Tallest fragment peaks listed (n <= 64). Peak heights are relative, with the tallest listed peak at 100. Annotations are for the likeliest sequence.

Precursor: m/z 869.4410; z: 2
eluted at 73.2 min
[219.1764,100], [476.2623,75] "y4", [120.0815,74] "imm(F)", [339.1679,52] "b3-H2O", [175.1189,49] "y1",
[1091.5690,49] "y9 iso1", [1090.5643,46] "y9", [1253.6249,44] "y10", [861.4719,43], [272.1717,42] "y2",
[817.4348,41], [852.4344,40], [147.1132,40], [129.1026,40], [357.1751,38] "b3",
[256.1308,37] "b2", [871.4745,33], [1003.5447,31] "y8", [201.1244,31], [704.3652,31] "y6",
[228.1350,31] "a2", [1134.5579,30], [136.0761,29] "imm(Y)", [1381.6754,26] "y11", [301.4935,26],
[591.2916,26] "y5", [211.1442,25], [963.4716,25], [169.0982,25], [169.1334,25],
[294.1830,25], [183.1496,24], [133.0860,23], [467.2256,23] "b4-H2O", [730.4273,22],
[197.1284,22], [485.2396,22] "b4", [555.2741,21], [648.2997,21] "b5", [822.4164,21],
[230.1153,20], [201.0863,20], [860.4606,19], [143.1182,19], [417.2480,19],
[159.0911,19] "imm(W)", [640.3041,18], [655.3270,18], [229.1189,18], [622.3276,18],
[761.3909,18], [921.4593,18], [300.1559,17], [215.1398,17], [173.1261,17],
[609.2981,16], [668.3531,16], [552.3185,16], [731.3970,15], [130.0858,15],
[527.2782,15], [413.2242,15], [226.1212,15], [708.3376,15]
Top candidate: (fo)-NLTQYSWLLDGFPR, probability 90%
Modified residues: formylation on the N-terminus | Theoretical neutral mass: 1736.8522 Da | Precursor mass error: +8.8 ppm | Intensity explained: 41% | Bond coverage: 10 of 13 | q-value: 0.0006 | Protein match: GTP:AMP phosphotransferase AK3, mitochondrial (AK3, Q9UIJ7) | Residues: 81-94 | Taxon: Homo sapiens | Neutral mass: 1736.867 Da

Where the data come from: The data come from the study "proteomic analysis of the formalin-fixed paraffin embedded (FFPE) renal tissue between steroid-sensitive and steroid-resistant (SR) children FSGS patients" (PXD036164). Derived from Homo sapiens. Sample details: material: kidney biopsy, formalin-fixed paraffin-embedded; clinical group: focal segmental glomerulosclerosis (children). Peptides were produced with trypsin as the protease. The instrument was Q Exactive HF, and the fragmentation method was HCD.